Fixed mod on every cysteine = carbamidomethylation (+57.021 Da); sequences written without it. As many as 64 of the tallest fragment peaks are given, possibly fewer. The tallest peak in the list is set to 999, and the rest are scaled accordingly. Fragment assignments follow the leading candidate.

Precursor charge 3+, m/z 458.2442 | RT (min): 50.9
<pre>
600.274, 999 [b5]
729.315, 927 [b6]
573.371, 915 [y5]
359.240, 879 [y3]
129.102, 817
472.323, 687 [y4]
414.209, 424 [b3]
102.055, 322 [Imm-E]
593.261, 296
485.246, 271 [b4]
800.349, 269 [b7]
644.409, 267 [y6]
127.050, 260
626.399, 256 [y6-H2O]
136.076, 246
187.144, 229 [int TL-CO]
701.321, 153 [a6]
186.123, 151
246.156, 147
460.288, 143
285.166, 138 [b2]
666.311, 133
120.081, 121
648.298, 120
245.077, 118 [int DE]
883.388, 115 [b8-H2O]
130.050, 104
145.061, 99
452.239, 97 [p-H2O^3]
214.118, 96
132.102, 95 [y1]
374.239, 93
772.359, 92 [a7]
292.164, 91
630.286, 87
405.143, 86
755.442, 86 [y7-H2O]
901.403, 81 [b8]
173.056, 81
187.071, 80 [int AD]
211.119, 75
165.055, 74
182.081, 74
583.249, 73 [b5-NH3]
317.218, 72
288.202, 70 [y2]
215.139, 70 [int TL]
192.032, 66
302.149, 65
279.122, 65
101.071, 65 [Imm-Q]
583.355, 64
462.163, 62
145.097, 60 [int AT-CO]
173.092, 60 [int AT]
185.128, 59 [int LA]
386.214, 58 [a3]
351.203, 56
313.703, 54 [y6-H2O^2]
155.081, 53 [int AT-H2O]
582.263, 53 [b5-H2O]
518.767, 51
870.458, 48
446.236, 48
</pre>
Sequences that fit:
1) RQEADEATLARL (0.99)
Modified residues: none; Precursor mass error: +0.1 ppm; Neutral mass: 1371.711 Da; Order not fixed by the main ion series: R1-Q2

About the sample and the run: The sample originates from Homo sapiens. Digestion protease: chymotrypsin. MS/MS on Q Exactive Plus, fragmentation by HCD.